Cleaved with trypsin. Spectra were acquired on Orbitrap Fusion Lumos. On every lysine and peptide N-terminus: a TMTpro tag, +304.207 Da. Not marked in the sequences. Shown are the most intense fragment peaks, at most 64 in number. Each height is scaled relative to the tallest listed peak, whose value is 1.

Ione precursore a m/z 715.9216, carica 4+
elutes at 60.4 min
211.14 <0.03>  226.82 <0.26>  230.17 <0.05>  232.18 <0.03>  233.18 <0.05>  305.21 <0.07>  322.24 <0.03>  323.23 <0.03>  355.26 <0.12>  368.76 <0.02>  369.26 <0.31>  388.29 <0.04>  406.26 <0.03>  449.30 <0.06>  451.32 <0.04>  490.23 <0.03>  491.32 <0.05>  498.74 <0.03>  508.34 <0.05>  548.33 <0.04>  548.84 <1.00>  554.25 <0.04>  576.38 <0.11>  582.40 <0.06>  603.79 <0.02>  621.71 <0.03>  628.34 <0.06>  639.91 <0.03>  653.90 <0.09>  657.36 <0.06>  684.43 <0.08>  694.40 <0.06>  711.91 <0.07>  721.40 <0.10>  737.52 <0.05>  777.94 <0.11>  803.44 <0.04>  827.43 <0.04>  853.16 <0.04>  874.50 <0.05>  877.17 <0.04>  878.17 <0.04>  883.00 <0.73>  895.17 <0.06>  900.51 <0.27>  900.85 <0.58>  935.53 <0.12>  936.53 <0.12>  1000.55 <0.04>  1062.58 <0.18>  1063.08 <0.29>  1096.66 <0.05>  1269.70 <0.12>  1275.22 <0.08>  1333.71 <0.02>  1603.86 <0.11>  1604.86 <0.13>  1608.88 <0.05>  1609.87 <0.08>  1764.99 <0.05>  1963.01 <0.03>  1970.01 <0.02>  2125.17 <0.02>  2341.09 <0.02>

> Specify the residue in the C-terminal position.
Lysine, symbol K.

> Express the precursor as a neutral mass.
It is 2859.657 Da, since (m/z − 1.00728) × 4 gives that value.

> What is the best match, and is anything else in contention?
1. KPFDPLIQASRPHAGEGK 0.99

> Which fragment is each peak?
y1 451.32 | y2 508.34 | y4 694.40 | y10^2+ 657.36 | y11^2+ 721.40 | y12^2+ 777.94 | y14 1764.99 | y14^2+ 883.00 | y17^2+ 1062.58 | b1 737.52 | b1^2+ 369.26 | b3^2+ 491.32 | b4 1096.66 | b4^2+ 548.84 | b6^2+ 653.90 | y14-17^2+ 874.50 | internal-PL 211.14 | intact tag 305.21 | y17^2+ iso1 1063.08

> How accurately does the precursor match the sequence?
Theoretical m/z 715.9208; mass error +1.1 ppm.

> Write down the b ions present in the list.
b1, b3, b4 and b6.

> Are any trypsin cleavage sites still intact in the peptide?
Count: 0.